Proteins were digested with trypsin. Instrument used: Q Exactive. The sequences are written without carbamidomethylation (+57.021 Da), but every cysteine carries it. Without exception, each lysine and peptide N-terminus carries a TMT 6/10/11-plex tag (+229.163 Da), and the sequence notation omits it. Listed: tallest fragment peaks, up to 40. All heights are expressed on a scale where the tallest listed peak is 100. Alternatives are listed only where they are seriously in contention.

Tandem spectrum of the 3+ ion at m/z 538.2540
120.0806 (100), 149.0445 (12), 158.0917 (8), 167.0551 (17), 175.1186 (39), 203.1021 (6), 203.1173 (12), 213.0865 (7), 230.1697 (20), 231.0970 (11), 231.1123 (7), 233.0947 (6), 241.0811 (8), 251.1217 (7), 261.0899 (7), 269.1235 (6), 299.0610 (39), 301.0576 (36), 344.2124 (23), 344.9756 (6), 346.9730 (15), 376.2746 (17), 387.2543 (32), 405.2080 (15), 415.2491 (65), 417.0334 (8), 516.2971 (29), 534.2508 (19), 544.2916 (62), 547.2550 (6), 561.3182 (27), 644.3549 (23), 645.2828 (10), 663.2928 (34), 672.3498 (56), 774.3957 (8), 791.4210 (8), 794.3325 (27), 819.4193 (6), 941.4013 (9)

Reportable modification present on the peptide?
No modification to report.

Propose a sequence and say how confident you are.
  GGAEQFMEETER - 99%

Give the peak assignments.
immonium F	120.0806
y1-NH3	158.0917
y1	175.1186
ET-CO internal	203.1021
ET-H2O internal	213.0865
whole tag	230.1697
ET internal	231.0970
ME-CO internal	233.0947
ME internal	261.0899
b2	344.2124
a3	387.2543
y3	405.2080
b3	415.2491
a4	516.2971
y4	534.2508
b4	544.2916
a5	644.3549
y5-H2O	645.2828
y5	663.2928
b5	672.3498
a6	791.4210
y6	794.3325
b6	819.4193
y7	941.4013

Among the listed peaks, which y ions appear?
y1, y3, y4, y5, y6 and y7.

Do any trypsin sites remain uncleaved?
No missed cleavages.

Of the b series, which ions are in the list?
b2, b3, b4, b5 and b6.

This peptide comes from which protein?
T-complex protein 1 subunit eta (CCT7, Q99832), residues 376 to 387.